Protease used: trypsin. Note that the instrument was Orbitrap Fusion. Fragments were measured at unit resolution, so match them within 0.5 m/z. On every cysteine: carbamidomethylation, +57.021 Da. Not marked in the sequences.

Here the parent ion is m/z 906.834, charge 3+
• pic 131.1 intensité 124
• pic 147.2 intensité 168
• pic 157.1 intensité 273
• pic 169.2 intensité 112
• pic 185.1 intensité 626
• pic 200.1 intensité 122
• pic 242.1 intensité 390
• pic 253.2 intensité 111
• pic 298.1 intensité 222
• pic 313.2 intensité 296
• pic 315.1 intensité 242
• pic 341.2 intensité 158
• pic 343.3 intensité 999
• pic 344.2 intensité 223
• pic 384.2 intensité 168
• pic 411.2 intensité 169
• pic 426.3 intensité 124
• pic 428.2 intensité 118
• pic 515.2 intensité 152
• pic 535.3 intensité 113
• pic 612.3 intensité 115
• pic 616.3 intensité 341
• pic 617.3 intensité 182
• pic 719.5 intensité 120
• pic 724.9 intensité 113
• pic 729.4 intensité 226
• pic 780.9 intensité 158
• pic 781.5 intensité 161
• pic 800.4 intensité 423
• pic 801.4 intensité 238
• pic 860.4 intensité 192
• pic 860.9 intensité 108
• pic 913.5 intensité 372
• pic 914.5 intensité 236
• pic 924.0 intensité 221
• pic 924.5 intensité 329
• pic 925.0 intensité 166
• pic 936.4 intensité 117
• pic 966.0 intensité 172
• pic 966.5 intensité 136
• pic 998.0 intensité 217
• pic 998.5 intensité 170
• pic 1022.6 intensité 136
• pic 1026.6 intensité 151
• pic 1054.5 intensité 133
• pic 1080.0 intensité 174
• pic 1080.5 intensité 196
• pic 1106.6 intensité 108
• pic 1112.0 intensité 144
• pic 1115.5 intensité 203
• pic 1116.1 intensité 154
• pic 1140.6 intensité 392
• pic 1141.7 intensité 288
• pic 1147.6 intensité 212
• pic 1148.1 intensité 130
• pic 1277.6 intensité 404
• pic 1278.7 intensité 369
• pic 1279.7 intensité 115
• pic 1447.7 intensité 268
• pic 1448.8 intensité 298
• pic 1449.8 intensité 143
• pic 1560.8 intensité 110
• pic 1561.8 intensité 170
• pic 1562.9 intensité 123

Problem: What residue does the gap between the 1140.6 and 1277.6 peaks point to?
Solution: Gap 137.0: histidine (H), residue mass 137.1.

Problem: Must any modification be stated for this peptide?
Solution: Yes, it has oxidation on M8.

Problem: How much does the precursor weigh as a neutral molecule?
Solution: It comes to 2717.480 Da, via (m/z − 1.00728) × 3.

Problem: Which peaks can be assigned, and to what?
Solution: y1 +K = 147.2; y3 +PV = 343.3; y5 +GD = 515.2; y6 +T = 616.3; y7 +L = 729.4; y8 +A = 800.4; y9 +L = 913.5; y10 +I = 1026.6; y11 +N = 1140.6; y12 +H = 1277.6; y14 +GL = 1447.7; y14++ = 724.9; y15 +L = 1560.8; y17++ +SA = 860.4; y19++ +GA = 924.5; y20++ +M[Oxidation] = 998.0; y21++ +L = 1054.5; y22++ +D = 1112.0; y23++ +A = 1147.6; b2 +IA = 185.1; b3 +L = 298.1; b4 +Q = 426.3; b6 +AD = 612.3; a2 = 157.1; y15++ or b16-H2O++ = 780.9; y6 isotope = 617.3; y8 isotope = 801.4; y9 isotope = 914.5; y11 isotope = 1141.7; y12 isotope = 1278.7; y14 isotope = 1448.8

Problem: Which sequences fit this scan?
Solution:
1. IALQADLM[Oxidation]GASALGLHNILALTGDPVK: very strong

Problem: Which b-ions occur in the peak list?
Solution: b2, b3, b4 and b6.

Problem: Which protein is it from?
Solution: Methylenetetrahydrofolate reductase (Tery_4692, Q10VR8), residues 84 to 110.

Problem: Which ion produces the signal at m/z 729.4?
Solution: The m/z 729.4 peak is y7, meaning the last 7 residues (LTGDPVK), charge 1+.